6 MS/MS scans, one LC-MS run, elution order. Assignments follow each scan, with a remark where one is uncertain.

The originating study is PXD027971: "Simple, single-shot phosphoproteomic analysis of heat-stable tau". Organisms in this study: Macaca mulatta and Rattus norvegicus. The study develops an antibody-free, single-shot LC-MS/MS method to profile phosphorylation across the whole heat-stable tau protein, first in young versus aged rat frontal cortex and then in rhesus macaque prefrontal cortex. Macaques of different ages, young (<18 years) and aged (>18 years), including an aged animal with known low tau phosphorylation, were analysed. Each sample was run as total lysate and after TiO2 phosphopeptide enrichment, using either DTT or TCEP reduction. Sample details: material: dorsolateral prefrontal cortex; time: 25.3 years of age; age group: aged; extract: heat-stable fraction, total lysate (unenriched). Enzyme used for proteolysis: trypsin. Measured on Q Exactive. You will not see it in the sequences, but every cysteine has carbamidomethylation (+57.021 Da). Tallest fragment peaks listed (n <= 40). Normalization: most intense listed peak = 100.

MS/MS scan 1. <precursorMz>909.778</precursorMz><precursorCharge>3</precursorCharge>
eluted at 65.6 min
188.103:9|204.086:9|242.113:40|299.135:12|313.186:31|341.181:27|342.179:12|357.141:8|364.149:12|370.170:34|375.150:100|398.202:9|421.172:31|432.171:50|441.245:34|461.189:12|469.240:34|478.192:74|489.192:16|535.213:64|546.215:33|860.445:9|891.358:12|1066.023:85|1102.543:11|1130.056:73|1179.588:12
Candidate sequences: no peptide assigned

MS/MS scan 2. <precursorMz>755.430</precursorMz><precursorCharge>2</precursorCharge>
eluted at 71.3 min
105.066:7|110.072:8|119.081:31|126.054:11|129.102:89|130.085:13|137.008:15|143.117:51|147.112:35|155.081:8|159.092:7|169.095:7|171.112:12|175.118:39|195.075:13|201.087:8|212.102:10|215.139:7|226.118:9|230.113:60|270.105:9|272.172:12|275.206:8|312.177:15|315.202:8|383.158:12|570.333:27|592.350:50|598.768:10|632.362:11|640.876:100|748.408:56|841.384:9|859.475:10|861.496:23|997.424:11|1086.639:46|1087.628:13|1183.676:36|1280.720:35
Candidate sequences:
- TQPPPKLPVGPNHK: fairly high
Modified residues: none | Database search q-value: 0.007
Ions assigned:
105.066:7 ?|110.072:8 immonium H|119.081:31 ?|126.054:11 ?|129.102:89 y1-H2O|130.085:13 y1-NH3|137.008:15 ?|143.117:51 ?|147.112:35 y1|155.081:8 int. GP|159.092:7 ?|169.095:7 ?|171.112:12 ?|175.118:39 ?|195.075:13 ?|201.087:8 ?|212.102:10 b2-H2O|215.139:7 ?|226.118:9 int. QP|230.113:60 b2|270.105:9 ?|272.172:12 ?|275.206:8 ?|312.177:15 ?|315.202:8 ?|383.158:12 ?|570.333:27 ?|592.350:50 y11++|598.768:10 ?|632.362:11 y12-NH3++|640.876:100 y12++|748.408:56 y7|841.384:9 ?|859.475:10 ?|861.496:23 y8|997.424:11 ?|1086.639:46 y10|1087.628:13 ?|1183.676:36 ?|1280.720:35 ?

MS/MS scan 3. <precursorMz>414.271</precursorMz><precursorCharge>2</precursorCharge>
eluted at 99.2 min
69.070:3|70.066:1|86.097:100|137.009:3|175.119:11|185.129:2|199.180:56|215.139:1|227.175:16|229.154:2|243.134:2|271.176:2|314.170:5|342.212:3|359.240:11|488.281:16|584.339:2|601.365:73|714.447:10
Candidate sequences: unassigned

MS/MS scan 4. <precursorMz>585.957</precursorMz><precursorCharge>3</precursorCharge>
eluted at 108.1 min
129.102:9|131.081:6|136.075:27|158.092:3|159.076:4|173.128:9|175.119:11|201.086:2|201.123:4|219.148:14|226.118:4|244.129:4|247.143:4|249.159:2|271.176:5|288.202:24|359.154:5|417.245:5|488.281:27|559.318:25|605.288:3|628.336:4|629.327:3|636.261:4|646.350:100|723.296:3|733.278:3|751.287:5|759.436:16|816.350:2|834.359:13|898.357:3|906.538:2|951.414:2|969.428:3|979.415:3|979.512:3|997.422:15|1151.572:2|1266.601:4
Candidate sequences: none found

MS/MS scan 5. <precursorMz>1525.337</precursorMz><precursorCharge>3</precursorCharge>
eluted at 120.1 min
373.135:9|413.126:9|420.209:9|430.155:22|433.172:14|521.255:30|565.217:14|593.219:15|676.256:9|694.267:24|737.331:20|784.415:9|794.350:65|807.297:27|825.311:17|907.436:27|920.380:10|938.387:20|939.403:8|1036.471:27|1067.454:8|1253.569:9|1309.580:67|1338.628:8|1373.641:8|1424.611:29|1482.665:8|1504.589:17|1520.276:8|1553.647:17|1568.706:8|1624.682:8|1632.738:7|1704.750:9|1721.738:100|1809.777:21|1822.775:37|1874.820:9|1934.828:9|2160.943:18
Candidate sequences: unknown

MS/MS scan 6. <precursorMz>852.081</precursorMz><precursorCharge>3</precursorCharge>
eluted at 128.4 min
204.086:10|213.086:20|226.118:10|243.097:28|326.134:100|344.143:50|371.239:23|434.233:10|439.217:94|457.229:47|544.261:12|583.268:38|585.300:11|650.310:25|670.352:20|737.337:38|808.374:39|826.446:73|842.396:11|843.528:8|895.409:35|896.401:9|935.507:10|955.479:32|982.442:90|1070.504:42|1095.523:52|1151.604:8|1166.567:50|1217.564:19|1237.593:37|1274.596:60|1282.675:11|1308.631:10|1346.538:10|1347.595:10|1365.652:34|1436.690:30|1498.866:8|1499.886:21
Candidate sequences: unassigned
Some peaks fit a peptide that may have been co-isolated: VLRPPGGGSNFSLGFDEPTEQPVR/3 at m/z 852.77, with y3 371.24, y7 826.45, b10 935.51, y8 955.48, y11 1274.60